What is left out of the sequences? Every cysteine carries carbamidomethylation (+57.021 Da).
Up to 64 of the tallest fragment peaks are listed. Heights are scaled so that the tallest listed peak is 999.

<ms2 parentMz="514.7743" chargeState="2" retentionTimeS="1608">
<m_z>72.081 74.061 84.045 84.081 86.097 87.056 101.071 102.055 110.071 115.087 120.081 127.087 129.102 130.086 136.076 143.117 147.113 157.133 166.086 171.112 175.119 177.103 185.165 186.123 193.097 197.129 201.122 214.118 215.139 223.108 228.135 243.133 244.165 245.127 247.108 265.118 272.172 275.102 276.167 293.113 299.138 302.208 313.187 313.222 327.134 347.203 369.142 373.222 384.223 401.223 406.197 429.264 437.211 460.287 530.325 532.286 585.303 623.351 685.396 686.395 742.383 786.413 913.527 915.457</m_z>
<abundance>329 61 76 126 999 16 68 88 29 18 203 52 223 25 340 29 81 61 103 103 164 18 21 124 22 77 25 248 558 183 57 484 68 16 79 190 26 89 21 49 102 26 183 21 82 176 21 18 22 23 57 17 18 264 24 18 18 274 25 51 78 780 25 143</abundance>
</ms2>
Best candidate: LEYYIATR, firm
Mods: none | Calculated mass: 1027.5338 Da | Error: +0.2 ppm | Bonds covered: 7 of 7
Ions assigned: y1 = 175.119, y2 = 276.167, y3 = 347.203, y4 = 460.287, y5 = 623.351, y6 = 786.413, y7 = 915.457, b2 = 243.133, b3 = 406.197, a2 = 215.139, internal EY-CO = 265.118, internal EY-H2O = 275.102, internal EY = 293.113, internal YY-CO = 299.138, internal YY = 327.134, imm T = 74.061, imm E-H2O = 84.045, imm L/I = 86.097, imm E = 102.055, imm Y = 136.076

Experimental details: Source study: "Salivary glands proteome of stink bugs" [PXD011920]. Comparative proteomics of salivary glands from two phytophagous stink bugs, the invasive brown marmorated stink bug and the native southern green stink bug, to characterise salivary proteins potentially involved in plant-insect interactions. Salivary glands were dissected from mature females of each species and analysed by LC-MS/MS. Experimental condition: material: salivary glands (mature females); extract: soluble protein, trypsin digest. Digestion was done with trypsin. Spectra were acquired on Q Exactive Plus.